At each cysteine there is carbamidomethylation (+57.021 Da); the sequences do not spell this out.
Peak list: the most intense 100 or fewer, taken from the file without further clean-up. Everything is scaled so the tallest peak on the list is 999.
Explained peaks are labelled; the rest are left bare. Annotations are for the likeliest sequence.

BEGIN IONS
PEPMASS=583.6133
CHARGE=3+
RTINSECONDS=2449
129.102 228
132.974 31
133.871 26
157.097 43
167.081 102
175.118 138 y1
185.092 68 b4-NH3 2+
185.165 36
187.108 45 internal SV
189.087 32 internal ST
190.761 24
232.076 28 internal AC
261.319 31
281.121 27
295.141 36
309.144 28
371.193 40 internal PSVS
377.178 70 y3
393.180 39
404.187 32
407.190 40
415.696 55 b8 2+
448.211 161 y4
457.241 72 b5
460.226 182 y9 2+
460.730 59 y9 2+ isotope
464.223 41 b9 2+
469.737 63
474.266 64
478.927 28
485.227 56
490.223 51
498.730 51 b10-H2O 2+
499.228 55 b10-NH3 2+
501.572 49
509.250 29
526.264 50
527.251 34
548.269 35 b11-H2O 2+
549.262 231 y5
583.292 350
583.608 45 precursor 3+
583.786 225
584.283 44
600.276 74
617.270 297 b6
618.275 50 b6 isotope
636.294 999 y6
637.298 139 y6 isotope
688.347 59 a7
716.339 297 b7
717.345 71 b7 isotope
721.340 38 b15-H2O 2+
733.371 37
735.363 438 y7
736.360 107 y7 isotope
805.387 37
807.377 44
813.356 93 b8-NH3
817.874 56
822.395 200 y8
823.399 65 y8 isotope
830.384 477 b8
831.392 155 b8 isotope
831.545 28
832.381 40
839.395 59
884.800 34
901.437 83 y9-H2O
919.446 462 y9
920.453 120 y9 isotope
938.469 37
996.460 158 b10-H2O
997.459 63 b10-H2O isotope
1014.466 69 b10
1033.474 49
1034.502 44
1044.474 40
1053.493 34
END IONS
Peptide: KAGEACVNPSVSTASDR (99%)
Mass error: +1.2 ppm | Intensity explained: 71% | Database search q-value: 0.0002 | Precursor neutral mass: 1747.818 Da | Residues the ladder does not order: K1-A5, S15-D16

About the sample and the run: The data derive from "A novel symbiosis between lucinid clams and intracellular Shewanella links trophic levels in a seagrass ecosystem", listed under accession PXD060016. Conditions of this sample: organism: Loripes orbiculatus with symbionts (Candidatus Thiodiazotropha taylori, Shewanella sp.); material: gill tissue; setting: intertidal seagrass sediment. Digestion of the proteins employed trypsin. Instrument = Q Exactive HF; fragmentation = HCD.